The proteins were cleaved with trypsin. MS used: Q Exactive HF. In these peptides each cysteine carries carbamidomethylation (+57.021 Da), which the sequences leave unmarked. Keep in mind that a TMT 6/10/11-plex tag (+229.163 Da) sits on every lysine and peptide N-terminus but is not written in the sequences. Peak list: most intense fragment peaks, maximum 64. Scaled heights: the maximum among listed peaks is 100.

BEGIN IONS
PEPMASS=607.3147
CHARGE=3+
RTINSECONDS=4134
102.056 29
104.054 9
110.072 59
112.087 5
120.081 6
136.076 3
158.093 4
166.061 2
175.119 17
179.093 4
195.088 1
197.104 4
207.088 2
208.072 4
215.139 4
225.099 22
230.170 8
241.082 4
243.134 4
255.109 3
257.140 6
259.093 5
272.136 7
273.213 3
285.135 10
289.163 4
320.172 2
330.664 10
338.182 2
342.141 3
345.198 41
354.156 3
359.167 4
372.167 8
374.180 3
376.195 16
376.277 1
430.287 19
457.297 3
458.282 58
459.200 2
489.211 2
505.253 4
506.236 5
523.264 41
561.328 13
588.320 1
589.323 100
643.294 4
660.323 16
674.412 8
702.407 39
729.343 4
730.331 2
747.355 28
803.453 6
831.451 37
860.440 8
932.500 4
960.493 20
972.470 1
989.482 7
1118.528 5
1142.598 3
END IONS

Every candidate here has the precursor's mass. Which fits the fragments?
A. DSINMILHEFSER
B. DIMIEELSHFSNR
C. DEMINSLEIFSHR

B
Matching b and y ions: 2 for A, 17 for B and 2 for C.

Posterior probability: 99%
Explained peaks: E immonium 102.056, M immonium 104.054, H immonium 110.072, R-NH3 immonium 112.087, F immonium 120.081, y1-NH3 158.093, y1 175.119, int(SH-CO) 197.104, int(SH-H2O) 207.088, int(IE-CO) 215.139, int(SH) 225.099, intact tag 230.170, int(EE-H2O) 241.082, int(IE) 243.134, int(HF-CO) 257.140, int(EE) 259.093, y2-NH3 272.136, int(HF) 285.135, y2 289.163, int(LSH-H2O) 320.172, y5++ 330.664, int(LSH) 338.182, b1 345.198, int(SHF-H2O) 354.156, y3-NH3 359.167, int(SHF) 372.167, y6++ 374.180, y3 376.195, a2 430.287, b2 458.282, int(SHFS) 459.200, y4-H2O 505.253, y4-NH3 506.236, y4 523.264, a3 561.328, b3 589.323, y5-NH3 643.294, y5 660.323, a4 674.412, b4 702.407, y6-H2O 729.343, y6-NH3 730.331, y6 747.355, a5 803.453, b5 831.451, y7 860.440, a6 932.500, b6 960.493, y8 989.482, y9 1118.528, b8-H2O 1142.598